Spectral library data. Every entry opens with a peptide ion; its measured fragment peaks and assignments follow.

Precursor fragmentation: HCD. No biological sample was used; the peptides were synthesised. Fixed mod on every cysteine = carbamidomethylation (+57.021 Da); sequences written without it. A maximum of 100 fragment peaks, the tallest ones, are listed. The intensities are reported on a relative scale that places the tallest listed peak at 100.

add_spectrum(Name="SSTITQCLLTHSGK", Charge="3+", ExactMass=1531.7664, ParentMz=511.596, data=[(102.055, 2), (110.071, 1, "imm. H"), (120.080, 2), (129.066, 7), (129.102, 2, "y1-H2O+"), (136.075, 2), (147.076, 18, "a2+"), (147.112, 2, "y1+"), (157.060, 1, "b2-H2O+"), (169.133, 2), (173.128, 1), (175.063, 1), (175.071, 21, "b2+"), (187.144, 11, "internal TI-CO"), (189.087, 1, "internal ST"), (193.097, 1), (197.128, 2, "internal TI-H2O"), (204.134, 2, "y2+"), (212.102, 1, "internal TQ-H2O"), (215.139, 6, "internal TI"), (230.113, 4, "internal TQ"), (240.096, 2), (258.108, 14, "b3-H2O+"), (276.119, 4, "b3+"), (284.160, 1), (291.166, 4, "y3+"), (314.693, 1), (316.185, 1, "internal TIT"), (321.681, 2, "y6++"), (325.186, 1, "internal ITQ-H2O"), (340.186, 1), (343.197, 2, "internal ITQ"), (361.208, 1, "a4+"), (371.193, 3, "b4-H2O+"), (389.204, 2, "b4+"), (390.143, 2, "internal TQC"), (419.892, 1, "y11+++"), (428.228, 3, "y4+"), (433.220, 1), (435.892, 2), (441.567, 5), (446.270, 1), (447.571, 88), (453.574, 6, "y12+++"), (454.728, 1), (458.238, 2, "y8++"), (463.270, 2), (470.578, 9), (471.216, 4), (476.580, 2), (476.915, 2), (479.733, 6), (482.586, 2, "y13+++"), (483.909, 3), (489.256, 1), (490.251, 1, "b5+"), (493.588, 1), (493.918, 2), (495.590, 1), (499.589, 31), (502.266, 3), (503.218, 9), (504.922, 1), (505.224, 2), (505.592, 19, "prec-H2O+++"), (513.263, 4, "y9-H2O++"), (513.757, 5, "y9-NH3++"), (522.269, 10, "y9++"), (529.272, 11, "y5+"), (546.270, 2), (563.787, 3, "y10-H2O++"), (572.792, 84, "y10++"), (605.767, 1), (607.311, 1), (620.329, 2, "y11-H2O++"), (620.827, 3, "y11-NH3++"), (629.334, 50, "y11++"), (642.356, 10, "y6+"), (649.334, 1), (656.296, 1), (657.845, 1), (658.815, 1), (670.854, 7, "y12-H2O++"), (679.858, 100, "y12++"), (684.850, 5), (696.847, 1), (699.349, 2), (705.362, 4), (714.368, 5, "y13-H2O++"), (723.373, 16, "y13++"), (728.368, 3), (742.314, 1), (755.439, 4, "y7+"), (855.401, 1), (908.444, 4), (915.471, 8, "y8+"), (1043.527, 2, "y9+"), (1144.578, 5, "y10+"), (1441.992, 1)])
Assignment confidence: 0.99

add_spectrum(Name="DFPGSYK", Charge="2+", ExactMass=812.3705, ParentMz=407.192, data=[(120.081, 2, "imm. F"), (147.113, 1, "y1+"), (175.087, 2), (217.097, 2), (235.107, 86, "a2+"), (263.102, 18, "b2+"), (276.144, 46, "y5++"), (310.174, 1, "y2+"), (349.680, 2, "y6++"), (377.182, 2), (397.207, 1, "y3+"), (398.182, 1), (405.176, 2, "internal PGSY"), (423.187, 1), (454.228, 6, "y4+"), (533.271, 4, "y5-H2O+"), (551.281, 100, "y5+")])
Assignment confidence: 0.99